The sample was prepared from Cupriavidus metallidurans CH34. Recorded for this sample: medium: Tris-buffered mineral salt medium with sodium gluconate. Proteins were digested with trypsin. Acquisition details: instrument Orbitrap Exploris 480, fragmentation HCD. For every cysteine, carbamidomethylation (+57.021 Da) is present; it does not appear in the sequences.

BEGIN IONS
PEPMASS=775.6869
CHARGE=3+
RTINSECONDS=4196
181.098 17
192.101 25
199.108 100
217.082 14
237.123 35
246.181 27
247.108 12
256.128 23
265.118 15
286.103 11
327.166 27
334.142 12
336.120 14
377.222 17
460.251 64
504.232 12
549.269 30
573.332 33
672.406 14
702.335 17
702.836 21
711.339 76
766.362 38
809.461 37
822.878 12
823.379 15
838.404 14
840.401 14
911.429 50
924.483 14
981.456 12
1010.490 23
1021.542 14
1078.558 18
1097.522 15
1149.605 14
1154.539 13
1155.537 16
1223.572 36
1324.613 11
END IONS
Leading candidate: YTSESLGDYCAGPN[Deamidated]HVLPTSR (99%)
Mods: deamidation on N14 | Molecular formula: C99H149N27O36S | Matched intensity: 33% | Bond coverage: 10 of 20 | Protein match: Histidinol dehydrogenase (hisD, Q1LIA6) | Residues: 368-388 | Observed mass: 2324.039 Da | Order taken from the database: Y1-T2, S3-L6, G7-C10, P18-R21
Assigned peaks:
- y4, 460.251
- y7, 809.461
- a2, 237.123
- y5, 573.332
- y10, 1078.558
- y15(2+) isotope, 823.379
- b2, 265.118
- y11, 1149.605
- y8, 924.483
- y6, 672.406
- y9, 1021.542
- GDY internal, 336.120
- y15(2+), 822.878
- b2-18, 247.108
- b3-18, 334.142